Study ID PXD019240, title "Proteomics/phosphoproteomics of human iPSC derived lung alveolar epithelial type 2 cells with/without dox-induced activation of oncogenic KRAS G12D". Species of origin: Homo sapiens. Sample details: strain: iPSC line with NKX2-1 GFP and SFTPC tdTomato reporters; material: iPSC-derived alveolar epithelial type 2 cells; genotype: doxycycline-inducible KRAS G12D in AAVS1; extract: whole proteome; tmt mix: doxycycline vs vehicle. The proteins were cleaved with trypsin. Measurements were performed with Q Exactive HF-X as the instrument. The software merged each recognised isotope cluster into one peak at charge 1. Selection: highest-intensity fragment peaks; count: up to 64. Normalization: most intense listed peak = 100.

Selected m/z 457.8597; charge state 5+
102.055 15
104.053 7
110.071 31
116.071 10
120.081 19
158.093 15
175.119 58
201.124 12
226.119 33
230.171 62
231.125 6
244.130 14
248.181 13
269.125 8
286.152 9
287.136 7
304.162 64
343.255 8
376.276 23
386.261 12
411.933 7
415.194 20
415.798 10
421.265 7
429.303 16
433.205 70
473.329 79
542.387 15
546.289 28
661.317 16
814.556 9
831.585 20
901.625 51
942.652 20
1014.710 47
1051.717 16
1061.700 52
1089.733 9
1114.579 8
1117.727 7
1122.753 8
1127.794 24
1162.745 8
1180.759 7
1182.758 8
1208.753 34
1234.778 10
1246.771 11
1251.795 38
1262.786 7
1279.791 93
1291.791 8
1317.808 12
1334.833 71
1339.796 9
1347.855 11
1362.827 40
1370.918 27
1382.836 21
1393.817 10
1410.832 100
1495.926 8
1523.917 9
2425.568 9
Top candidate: LK[TMT6plex]NK[TMT6plex]HEAMITDLEER (firm)
PTMs: a TMT 6/10/11-plex tag on K2 and a TMT 6/10/11-plex tag on K4
Calculated monoisotopic mass: 2284.2615 Da
Share of listed intensity explained: 52%
Protein's organism: Homo sapiens
Marked peaks:
102.06,Imm-E
104.05,Imm-M
110.07,Imm-H
158.09,y1-NH3
175.12,y1
230.17,tag ion
286.15,y2-H2O
287.14,y2-NH3
304.16,y2
415.19,y3-H2O
433.21,y3
546.29,y4
661.32,y5
942.65,b4
1061.70,b5-H2O
1180.76,a6
1208.75,b6
1251.80,a7
1279.79,b7
1382.84,a8
1393.82,b8-NH3
1410.83,b8
1495.93,a9
1523.92,b9